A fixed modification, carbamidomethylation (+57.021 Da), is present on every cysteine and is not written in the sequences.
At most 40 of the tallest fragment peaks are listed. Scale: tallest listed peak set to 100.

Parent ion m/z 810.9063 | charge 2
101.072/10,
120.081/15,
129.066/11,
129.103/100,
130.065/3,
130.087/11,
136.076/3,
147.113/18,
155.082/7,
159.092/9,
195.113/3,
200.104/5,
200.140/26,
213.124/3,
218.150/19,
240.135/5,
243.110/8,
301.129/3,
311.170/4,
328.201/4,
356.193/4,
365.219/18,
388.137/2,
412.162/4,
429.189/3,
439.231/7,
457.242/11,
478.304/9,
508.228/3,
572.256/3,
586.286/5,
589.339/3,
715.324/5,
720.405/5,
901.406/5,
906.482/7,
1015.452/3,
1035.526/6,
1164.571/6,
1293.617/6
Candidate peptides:
1. GAAKEEEWNQLFAK (very high)
Formula: C73H109N19O23
Calculated mass: 1619.7944 Da
Explained intensity: 93%
Cleavages seen: 12 of 13
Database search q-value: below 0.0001
Organism: Neurospora crassa
Precursor neutral mass: 1619.798 Da
Order taken from the database: G1-A2
Ions assigned: 147.113 [y1]; 218.150 [y2]; 365.219 [y3]; 478.304 [y4]; 720.405 [y6]; 906.482 [y7]; 1035.526 [y8]; 1164.571 [y9]; 1293.617 [y10]; 129.066 [b2]; 200.104 [b3]; 328.201 [b4]; 457.242 [b5]; 586.286 [b6]; 715.324 [b7]; 901.406 [b8]; 1015.452 [b9]; 508.228 [b9^2]; 572.256 [b10^2]; 129.103 [y1-18]; 130.087 [y1-17]; 200.140 [y2-18]; 589.339 [y5-17]; 311.170 [b4-17]; 439.231 [b5-18]; 101.072 [a2]; 243.110 [internal NQ]; 301.129 [internal WN]; 356.193 [internal NQL]; 388.137 [internal EEE]; 429.189 [internal WNQ]; 120.081 [imm. F]; 159.092 [imm. W]

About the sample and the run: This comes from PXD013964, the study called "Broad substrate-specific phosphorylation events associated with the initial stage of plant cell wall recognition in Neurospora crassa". The sample was sourced from Neurospora crassa. Experimental condition: strain: FGSC 2489; genotype: wild type; medium: Vogel's salts, pre-grown on 2% sucrose; treatment: D-xylose; dose: 2 mM; time: 2 minute. Enzyme used for proteolysis: trypsin. For these measurements the instrument was Q Exactive.